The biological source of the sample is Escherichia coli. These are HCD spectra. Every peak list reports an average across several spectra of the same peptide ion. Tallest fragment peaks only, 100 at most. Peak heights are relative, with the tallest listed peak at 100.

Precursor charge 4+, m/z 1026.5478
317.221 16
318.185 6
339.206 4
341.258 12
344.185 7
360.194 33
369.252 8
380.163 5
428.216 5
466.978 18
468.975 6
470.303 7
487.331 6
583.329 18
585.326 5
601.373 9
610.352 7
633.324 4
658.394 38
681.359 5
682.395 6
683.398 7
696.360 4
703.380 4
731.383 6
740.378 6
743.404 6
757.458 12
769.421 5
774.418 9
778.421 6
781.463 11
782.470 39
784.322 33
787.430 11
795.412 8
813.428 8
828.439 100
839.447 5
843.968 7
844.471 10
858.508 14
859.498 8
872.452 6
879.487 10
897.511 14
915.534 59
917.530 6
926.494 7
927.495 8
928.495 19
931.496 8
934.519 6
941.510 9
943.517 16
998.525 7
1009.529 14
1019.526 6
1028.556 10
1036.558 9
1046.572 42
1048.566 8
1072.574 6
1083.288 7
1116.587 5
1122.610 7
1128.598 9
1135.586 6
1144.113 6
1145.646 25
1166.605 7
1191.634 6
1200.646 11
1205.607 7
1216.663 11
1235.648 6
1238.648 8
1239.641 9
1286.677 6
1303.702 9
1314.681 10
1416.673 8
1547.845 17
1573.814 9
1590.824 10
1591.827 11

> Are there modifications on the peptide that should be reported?
Yes, list deamidation on N8.

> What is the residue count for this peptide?
Residue count: 41.

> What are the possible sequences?
LVGVTGTN(deam)GKTTTTQLLAQWSQLLGETSAVMGTVGNGLLGK (confidence 99%)

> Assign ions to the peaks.
915.534 -> y10, 1046.572 -> y11, 658.394 -> y7, 1145.646 -> y12, 928.495 -> b10, 317.221 -> y3, 943.517 -> b19^2, 897.511 -> y10-H2O, 858.508 -> y9, 757.458 -> y8, 341.258 -> a4, 787.430 -> b16^2, 1216.663 -> y13, 1200.646 -> b23^2, 1591.827 -> y17 M+1, 1028.556 -> y11-H2O, 844.471 -> b17^2 M+1, 1590.824 -> y17, 879.487 -> b18^2, 1314.681 -> b14-H2O, 601.373 -> y6, 1303.702 -> y14, 1036.558 -> b20^2, 1128.598 -> y12-NH3, 369.252 -> b4, 859.498 -> y9 M+1, 470.303 -> b5, 610.352 -> b7-H2O, 843.968 -> b17^2, 1286.677 -> y14-NH3, 1191.634 -> b23-H2O^2, 934.519 -> b19-H2O^2, 1135.586 -> b22-NH3^2, 743.404 -> b8, 778.421 -> b16-H2O^2, 1144.113 -> b22^2, 487.331 -> y5